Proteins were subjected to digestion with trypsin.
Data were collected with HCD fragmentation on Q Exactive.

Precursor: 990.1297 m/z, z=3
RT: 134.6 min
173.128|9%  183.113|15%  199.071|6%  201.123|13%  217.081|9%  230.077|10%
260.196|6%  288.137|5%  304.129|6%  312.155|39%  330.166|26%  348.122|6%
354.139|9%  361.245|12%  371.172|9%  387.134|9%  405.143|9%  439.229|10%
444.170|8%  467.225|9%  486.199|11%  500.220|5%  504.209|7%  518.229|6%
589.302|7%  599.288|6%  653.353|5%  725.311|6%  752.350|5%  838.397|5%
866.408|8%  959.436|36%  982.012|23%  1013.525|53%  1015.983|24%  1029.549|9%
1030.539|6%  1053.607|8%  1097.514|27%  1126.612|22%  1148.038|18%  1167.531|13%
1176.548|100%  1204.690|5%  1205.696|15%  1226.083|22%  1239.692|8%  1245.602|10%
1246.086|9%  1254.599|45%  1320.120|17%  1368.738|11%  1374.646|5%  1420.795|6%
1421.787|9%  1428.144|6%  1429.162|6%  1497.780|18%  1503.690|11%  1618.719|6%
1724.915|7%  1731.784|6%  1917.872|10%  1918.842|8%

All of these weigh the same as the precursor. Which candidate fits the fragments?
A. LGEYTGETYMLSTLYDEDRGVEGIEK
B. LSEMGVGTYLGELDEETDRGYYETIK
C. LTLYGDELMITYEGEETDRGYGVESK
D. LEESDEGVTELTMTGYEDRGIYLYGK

The answer is LSEMGVGTYLGELDEETDRGYYETIK, option B. Match counts for b and y ions: 1 for A, 24 for B, 1 for C and 1 for D.

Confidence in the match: 0.99
Peak identities: 173.128 -> a_2; 183.113 -> b_2-H2O; 199.071 -> int SE-H2O; 201.123 -> b_2; 217.081 -> int SE; 260.196 -> y_2; 288.137 -> int MGV; 312.155 -> b_3-H2O; 330.166 -> b_3; 348.122 -> int SEM; 361.245 -> y_3; 405.143 -> int SEMG; 500.220 -> b_5-H2O; 518.229 -> b_5; 599.288 -> b_6-H2O; 653.353 -> y_5; 752.350 -> y_12++; 866.408 -> y_14++; 959.436 -> y_16++; 1015.983 -> y_17++; 1029.549 -> y_8; 1097.514 -> y_18++; 1148.038 -> y_19++; 1167.531 -> y_20-H2O++; 1176.548 -> y_20++; 1226.083 -> y_21++; 1245.602 -> y_10; 1246.086 -> y_22-NH3++; 1254.599 -> y_22++; 1320.120 -> y_23++; 1374.646 -> y_11; 1428.144 -> y_25++; 1503.690 -> y_12; 1618.719 -> y_13; 1731.784 -> y_14; 1917.872 -> y_16
Probably co-isolated: QQNIEEILPELQLEER [z=2] - 1013.525 -> y_8; 1126.612 -> y_9; 1239.692 -> y_10; 1368.738 -> y_11; 1497.780 -> y_12; 1724.915 -> y_14